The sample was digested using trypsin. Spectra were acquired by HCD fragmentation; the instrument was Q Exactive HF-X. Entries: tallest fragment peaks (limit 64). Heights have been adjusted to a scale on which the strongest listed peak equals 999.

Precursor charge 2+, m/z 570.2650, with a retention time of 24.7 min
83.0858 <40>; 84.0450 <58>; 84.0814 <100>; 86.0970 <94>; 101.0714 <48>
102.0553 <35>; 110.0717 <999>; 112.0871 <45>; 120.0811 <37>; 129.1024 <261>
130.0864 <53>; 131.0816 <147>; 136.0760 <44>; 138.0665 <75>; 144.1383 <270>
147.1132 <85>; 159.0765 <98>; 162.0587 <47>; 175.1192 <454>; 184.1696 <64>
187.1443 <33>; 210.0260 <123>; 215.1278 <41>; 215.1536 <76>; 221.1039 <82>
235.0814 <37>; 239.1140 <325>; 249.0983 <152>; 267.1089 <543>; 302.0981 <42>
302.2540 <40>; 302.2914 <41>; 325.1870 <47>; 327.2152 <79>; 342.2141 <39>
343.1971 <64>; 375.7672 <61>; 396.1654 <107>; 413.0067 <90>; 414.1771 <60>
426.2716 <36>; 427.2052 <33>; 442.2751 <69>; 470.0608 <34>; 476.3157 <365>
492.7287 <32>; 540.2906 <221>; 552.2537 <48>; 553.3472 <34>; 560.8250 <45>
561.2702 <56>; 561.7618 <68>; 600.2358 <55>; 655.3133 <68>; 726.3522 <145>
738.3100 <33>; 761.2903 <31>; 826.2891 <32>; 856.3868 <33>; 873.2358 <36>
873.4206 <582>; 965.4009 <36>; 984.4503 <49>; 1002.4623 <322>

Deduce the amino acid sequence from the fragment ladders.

Precursor (2+) at m/z 570.2650: neutral mass 1138.515 Da.

y series | from C-terminus | start H2O + H+ (19.018):
y1 175.1192: +156.1014 = R
y3 427.2052: +252.0860 = maybe D + H; order not shown
y4 540.2906: +113.0854 = L/I
y5 655.3133: +115.0227 = D
y6 726.3522: +71.0389 = A
y7 873.4206: +147.0684 = F
y8 1002.4623: +129.0417 = E
How far from the last y ion to MH+? 137.06 = H

We read the b series from the N-terminus, starting from a proton (1.007):
b2 267.1089: +266.1016 = maybe E + H; order not shown
b3 414.1771: +147.0682 = F
b5 600.2358: +186.0587 = maybe A + D, or E + G; order not shown
b ion 965.4009: +365.1651 = residues left unassigned
MH+ minus water minus the last b ion: 156.11 = R

Sequence with mass gaps: HEFADL<252.0860>R. Leu and Ile weigh the same, so both are written L.

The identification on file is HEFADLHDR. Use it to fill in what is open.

252.0860: HD, 252.086 by calculation
The whole peptide comes to 1138.516 Da, against 1138.515 measured.

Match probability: 99%
Fragment annotation: imm(E-H2O) at 84.0450 | imm(L/I) at 86.0970 | imm(E) at 102.0553 | imm(H) at 110.0717 | imm(R-NH3) at 112.0871 | imm(F) at 120.0811 | y1+ at 175.1192 | a2+ at 239.1140 | b2-H2O+ at 249.0983 | b2+ at 267.1089 | b3-H2O+ at 396.1654 | b3+ at 414.1771 | y3+ at 427.2052 | y8-H2O++ at 492.7287 | y4+ at 540.2906 | b5+ at 600.2358 | y5+ at 655.3133 | y6+ at 726.3522 | y7-NH3+ at 856.3868 | y7+ at 873.4206 | b8+ at 965.4009 | y8-H2O+ at 984.4503 | y8+ at 1002.4623